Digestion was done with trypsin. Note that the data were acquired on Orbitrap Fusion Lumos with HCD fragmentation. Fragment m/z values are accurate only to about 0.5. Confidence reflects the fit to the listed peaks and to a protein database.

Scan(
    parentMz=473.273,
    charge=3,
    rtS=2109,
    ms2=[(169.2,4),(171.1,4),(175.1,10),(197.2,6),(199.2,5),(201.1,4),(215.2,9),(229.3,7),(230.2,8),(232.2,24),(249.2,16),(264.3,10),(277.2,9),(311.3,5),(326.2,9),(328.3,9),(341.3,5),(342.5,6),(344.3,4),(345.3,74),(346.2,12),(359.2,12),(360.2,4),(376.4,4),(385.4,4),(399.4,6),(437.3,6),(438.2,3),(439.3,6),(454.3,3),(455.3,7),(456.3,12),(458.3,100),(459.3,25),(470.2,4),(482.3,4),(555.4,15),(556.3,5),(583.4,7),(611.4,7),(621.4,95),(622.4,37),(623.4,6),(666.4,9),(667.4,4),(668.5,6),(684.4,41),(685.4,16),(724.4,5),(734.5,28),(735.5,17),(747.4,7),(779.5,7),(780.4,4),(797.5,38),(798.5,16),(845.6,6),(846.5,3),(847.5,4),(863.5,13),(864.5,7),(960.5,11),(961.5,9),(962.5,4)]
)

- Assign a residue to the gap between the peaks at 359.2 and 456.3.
  The gap is 97.1, which matches proline (P), residue mass 97.1.

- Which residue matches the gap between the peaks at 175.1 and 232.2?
  The gap is 57.1, which matches glycine (G), residue mass 57.0.

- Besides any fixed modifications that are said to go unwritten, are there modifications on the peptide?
  No, none to report.

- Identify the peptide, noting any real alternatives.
  TKEPVELYLLGR (0.99)

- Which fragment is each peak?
  - y(1), 175.1
- y(2), 232.2
- y(3), 345.3
- y(4), 458.3
- y(5), 621.4
- y(5) 2+, 311.3
- y(6), 734.5
- y(7), 863.5
- b(2), 230.2
- b(3), 359.2
- b(4), 456.3
- b(5), 555.4
- b(6), 684.4
- b(7), 797.5
- b(7) 2+, 399.4
- b(8), 960.5
- y(2)-NH3, 215.2
- y(3)-NH3, 328.3
- y(7)-H2O, 845.6
- b(3)-H2O, 341.3
- b(6)-H2O, 666.4
- b(7)-H2O, 779.5
- b(3) iso1, 360.2
- y(4) iso1, 459.3
- b(5) iso1, 556.3
- b(6) iso1, 685.4
- y(6) iso1, 735.5
- b(7) iso1, 798.5
- y(7) iso1, 864.5
- b(8) iso1, 961.5

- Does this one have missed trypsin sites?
  The enzyme failed to cut after K2, giving a count of 1.

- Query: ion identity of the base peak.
  The peak at m/z 458.3 is y(4): the last 4 residues (LLGR), charge 1+.

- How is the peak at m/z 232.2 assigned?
  m/z 232.2 corresponds to y(2), i.e. the last 2 residues (GR), charge 1+.